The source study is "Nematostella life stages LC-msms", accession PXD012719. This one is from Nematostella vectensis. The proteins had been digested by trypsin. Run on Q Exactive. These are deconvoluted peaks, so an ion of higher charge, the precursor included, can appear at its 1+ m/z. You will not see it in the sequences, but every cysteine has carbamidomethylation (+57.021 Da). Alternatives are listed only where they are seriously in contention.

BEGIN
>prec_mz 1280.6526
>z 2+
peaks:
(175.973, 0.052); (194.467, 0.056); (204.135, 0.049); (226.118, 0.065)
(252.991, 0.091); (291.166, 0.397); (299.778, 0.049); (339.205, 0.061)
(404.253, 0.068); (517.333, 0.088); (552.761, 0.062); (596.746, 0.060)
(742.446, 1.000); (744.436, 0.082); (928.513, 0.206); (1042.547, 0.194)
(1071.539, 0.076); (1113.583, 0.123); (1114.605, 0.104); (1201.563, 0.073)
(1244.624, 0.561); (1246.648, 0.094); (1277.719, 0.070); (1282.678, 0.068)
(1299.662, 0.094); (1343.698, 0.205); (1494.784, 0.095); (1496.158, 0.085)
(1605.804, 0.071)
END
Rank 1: GLATLEELENFVMANGEPQLLSGK (0.90)
Molecular formula: C112H182N28O38S | Error: +0.6 ppm | Intensity explained: 72% | Bonds covered: 10 of 23 | Organism: Nematostella vectensis | Order not fixed by the main ion series: G1-F11, G16-E17, P18-Q19, G23-K24
Fragment assignments: {"204.135": "y2", "226.118": "int PQ", "291.166": "y3", "339.205": "int PQL", "404.253": "y4", "517.333": "y5", "742.446": "y7", "928.513": "y9", "1042.547": "y10", "1113.583": "y11", "1244.624": "y12", "1299.662": "b12-NH3", "1343.698": "y13"}